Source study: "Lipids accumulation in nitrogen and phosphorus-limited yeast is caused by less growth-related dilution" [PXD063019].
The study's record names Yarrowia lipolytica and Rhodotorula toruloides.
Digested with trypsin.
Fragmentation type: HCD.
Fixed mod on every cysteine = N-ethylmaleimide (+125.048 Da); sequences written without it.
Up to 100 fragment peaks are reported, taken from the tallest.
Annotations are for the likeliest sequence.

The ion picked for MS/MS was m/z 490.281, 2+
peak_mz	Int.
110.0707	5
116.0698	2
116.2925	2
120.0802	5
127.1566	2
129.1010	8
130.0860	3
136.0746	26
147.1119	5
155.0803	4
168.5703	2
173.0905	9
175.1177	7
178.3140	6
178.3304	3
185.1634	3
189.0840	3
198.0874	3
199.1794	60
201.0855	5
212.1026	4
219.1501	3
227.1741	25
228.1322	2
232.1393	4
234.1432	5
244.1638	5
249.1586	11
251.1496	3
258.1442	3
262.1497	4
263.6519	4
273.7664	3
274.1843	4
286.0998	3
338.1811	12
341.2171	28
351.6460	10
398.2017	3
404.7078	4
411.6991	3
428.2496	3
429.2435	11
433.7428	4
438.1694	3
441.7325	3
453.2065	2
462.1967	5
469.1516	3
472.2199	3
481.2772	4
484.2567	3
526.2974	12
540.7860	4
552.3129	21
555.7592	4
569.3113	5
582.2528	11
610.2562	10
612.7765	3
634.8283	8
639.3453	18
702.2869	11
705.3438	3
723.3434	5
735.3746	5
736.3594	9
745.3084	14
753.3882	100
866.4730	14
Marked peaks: y1-18 at 129.1010, y1-17 at 130.0860, y1 at 147.1119, a2 at 199.1794, internal-PN at 212.1026, b2 at 227.1741, y4(2+) at 228.1322, y2 at 244.1638, b3 at 341.2171, b4 at 428.2496, y8(2+) at 433.7428, p-18(2+) at 481.2772, y5 at 552.3129, b6 at 639.3453, y7-18 at 735.3746, y7-17 at 736.3594, y7 at 753.3882, y8 at 866.4730
Proposed peptide: LLNSPNPPK [99%]
Modifications: none
Monoisotopic mass: 978.5498 Da
Bonds covered: 8 of 8
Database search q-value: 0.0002
Neutral mass: 978.547 Da